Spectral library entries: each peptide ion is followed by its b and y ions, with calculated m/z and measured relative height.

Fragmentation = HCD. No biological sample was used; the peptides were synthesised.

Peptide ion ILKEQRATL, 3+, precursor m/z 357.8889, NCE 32
1) 132.102|1045 <y1>
2) 227.175|128 <b2>
3) 233.150|369 <y2>
4) 423.246|3430 <y7^2+>
5) 460.288|513 <y4>
6) 479.788|680 <y8^2+>
7) 588.346|3003 <y5>
8) 717.389|9999 <y6>
9) 845.484|1747 <y7>

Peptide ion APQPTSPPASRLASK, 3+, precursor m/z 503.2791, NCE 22
1) 147.113|108 <y1>
2) 169.097|547 <b2>
3) 234.145|28 <y2>
4) 297.156|853 <b3>
5) 394.208|43 <b4>
6) 415.248|56 <y8^2+>
7) 463.775|1056 <y9^2+>
8) 495.256|33 <b5>
9) 507.291|452 <y10^2+>
10) 557.814|399 <y11^2+>
11) 582.288|60 <b6>
12) 606.341|9999 <y12^2+>
13) 670.370|1716 <y13^2+>
14) 681.362|125 <b14^2+>
15) 718.896|144 <y14^2+>
16) 926.542|115 <y9>

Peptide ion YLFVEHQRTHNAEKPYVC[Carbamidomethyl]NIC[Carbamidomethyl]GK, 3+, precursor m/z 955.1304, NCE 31
1) 204.134|1902 <y2>
2) 277.155|3757 <b2>
3) 364.165|6391 <y3>
4) 713.355|1982 <b11^2+>
5) 748.873|1846 <b12^2+>
6) 813.395|2494 <b13^2+>
7) 877.442|6420 <b14^2+>
8) 973.970|1621 <y16^2+>
9) 1037.999|1455 <y17^2+>
10) 1106.529|2467 <y18^2+>
11) 1110.507|9999 <y9>
12) 1171.050|2175 <y19^2+>
13) 1238.602|2658 <y10>

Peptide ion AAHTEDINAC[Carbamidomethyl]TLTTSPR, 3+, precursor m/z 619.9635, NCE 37
1) 143.081|164 <b2>
2) 175.119|862 <y1>
3) 272.172|1387 <y2>
4) 280.140|1947 <b3>
5) 313.132|360 <b6^2+>
6) 359.204|1778 <y3>
7) 369.674|262 <b7^2+>
8) 381.188|1026 <b4>
9) 426.696|1165 <b8^2+>
10) 460.251|4233 <y4>
11) 462.215|859 <b9^2+>
12) 468.234|126 <y8^2+>
13) 510.231|887 <b5>
14) 542.230|49 <b10^2+>
15) 561.299|9999 <y5>
16) 625.258|6035 <b6>
17) 649.296|94 <b12^2+>
18) 674.383|4397 <y6>
19) 738.342|3596 <b7>
20) 739.351|1182 <y13^2+>
21) 775.431|4716 <y7>
22) 852.385|2871 <b8>
23) 923.422|1648 <b9>
24) 935.461|1882 <y8>
25) 1006.499|673 <y9>
26) 1083.452|148 <b10>
27) 1120.542|88 <y10>
28) 1184.500|136 <b11>

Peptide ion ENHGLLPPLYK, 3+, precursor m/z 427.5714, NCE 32
1) 147.113|4189 <y1>
2) 260.660|735 <y4^2+>
3) 309.186|4697 <y5^2+>
4) 310.176|6074 <y2>
5) 381.152|809 <b3>
6) 423.260|1474 <y3>
7) 438.173|4082 <b4>
8) 520.313|9149 <y4>
9) 551.257|6498 <b5>
10) 617.366|9999 <y5>
11) 664.341|2328 <b6>

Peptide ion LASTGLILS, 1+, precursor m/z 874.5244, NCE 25
1) 185.128|226 <b2>
2) 219.134|332 <y2>
3) 272.160|759 <b3>
4) 332.218|331 <y3>
5) 373.208|341 <b4>
6) 430.230|1343 <b5>
7) 445.302|218 <y4>
8) 502.324|254 <y5>
9) 543.314|7074 <b6>
10) 603.371|375 <y6>
11) 656.398|9999 <b7>
12) 690.403|1062 <y7>
13) 761.440|411 <y8>
14) 769.482|5522 <b8>